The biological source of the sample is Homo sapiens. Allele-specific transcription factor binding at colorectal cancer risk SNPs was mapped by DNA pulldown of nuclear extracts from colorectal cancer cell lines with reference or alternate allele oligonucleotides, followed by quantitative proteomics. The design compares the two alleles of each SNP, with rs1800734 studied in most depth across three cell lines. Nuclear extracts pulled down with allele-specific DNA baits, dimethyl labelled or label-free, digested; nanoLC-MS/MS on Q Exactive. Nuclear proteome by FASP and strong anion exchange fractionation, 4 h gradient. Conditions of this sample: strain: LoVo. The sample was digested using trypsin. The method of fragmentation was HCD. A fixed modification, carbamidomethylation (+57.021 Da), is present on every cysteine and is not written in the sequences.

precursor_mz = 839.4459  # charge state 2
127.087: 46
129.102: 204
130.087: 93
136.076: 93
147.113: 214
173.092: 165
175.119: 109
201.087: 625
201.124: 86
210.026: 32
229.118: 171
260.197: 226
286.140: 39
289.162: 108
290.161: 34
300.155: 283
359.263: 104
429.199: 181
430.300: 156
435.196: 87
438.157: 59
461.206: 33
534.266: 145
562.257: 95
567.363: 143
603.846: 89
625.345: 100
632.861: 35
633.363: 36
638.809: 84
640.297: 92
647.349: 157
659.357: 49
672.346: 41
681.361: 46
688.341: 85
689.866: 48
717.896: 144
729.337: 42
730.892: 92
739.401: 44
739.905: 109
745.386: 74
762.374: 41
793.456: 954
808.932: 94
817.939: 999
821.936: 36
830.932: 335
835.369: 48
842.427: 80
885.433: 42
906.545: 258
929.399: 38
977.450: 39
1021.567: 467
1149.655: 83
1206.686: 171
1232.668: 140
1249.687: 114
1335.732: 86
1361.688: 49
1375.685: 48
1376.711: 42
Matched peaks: 147.113 (y1 +K); 260.197 (y2 +L); 359.263 (y3 +V); 430.300 (y4 +A); 567.363 (y5 +H); 793.456 (y7 +PE); 906.545 (y8 +L); 1021.567 (y9 +D); 1249.687 (y11 +GK[+43.0058]); 625.345 (y11²⁺); 689.866 (y12²⁺ +E); 739.401 (y13²⁺ +V); 201.087 (b2 +AE); 300.155 (b3 +V); 429.199 (b4 +E); 885.433 (b8); 129.102 (y1-H2O); 130.087 (y1-NH3); 1232.668 (y11-NH3); 1361.688 (y12-NH3); 681.361 (y12-NH3²⁺); 730.892 (y13-NH3²⁺); 640.297 (b6-NH3); 173.092 (a2); 830.932 (precursor-NH3²⁺); 201.124 (internal EV-CO); 229.118 (internal EV); 286.140 (internal VEG); 435.196 (internal PEHA); 534.266 (internal PEHAV); 647.349 (internal PEHAVL)
Possible peptides:
1. AEVEGK[+43.0058]DLPEHAVLK (confidence 95%)
Modified residues: carbamylation on K6; Theoretical neutral mass: 1676.8733 Da; Backbone bonds with an ion: 11 of 14; Species: Homo sapiens; Observed mass: 1676.877 Da